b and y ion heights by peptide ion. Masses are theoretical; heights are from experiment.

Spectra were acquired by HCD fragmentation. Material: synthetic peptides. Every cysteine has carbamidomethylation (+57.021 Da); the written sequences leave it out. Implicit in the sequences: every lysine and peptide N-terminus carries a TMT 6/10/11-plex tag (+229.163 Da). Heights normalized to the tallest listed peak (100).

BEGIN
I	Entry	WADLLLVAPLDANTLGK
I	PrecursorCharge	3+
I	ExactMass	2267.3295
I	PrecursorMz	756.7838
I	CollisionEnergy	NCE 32
376.2757 = 21.0 y1
416.2495 = 2.0 b1
433.2972 = 79.0 y2
546.3813 = 44.0 y3
579.3400 = 37.0 y9++
602.3136 = 14.0 b3
614.8586 = 10.0 y10++
647.4290 = 20.0 y4
715.3976 = 32.0 b4
761.4719 = 27.0 y5
828.4817 = 93.0 b5
832.5090 = 17.0 y6
941.5658 = 100.0 b6
947.5359 = 21.0 y7
1040.6342 = 56.0 b7
1060.6200 = 6.0 y8
1111.6713 = 66.0 b8
1157.6727 = 66.0 y9
1228.7098 = 12.0 y10
1327.7783 = 2.0 y11
1436.8351 = 3.0 b11
END

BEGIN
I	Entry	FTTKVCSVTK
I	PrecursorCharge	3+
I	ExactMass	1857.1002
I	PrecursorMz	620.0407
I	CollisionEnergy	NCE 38
376.2757 = 100.0 y1
377.2386 = 39.0 b1
468.7996 = 49.0 b4++
477.3234 = 60.0 y2
518.3338 = 30.0 b5++
576.3918 = 21.0 y3
579.3340 = 11.0 b3
598.3491 = 33.0 b6++
640.3940 = 15.0 y7++
641.8651 = 32.0 b7++
663.4238 = 37.0 y4
690.9179 = 22.0 y8++
691.3994 = 32.0 b8++
741.4417 = 40.0 y9++
823.4545 = 44.0 y5
922.5229 = 19.0 y6
936.5919 = 3.0 b4
1035.6603 = 2.0 b5
1282.7230 = 3.0 b7
1381.7914 = 2.0 b8
END

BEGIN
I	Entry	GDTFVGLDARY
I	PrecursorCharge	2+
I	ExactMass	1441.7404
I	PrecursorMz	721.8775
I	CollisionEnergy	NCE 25
287.1917 = 2.0 b1
338.1823 = 1.0 y2
402.2186 = 17.0 b2
409.2194 = 100.0 y3
503.2663 = 2.0 b3
524.2463 = 1.0 y4
631.3406 = 12.0 b10++
650.3347 = 6.0 b4
694.3519 = 3.0 y6
749.4031 = 7.0 b5
806.4246 = 4.0 b6
919.5087 = 2.0 b7
1034.5356 = 28.0 b8
1041.5364 = 4.0 y9
END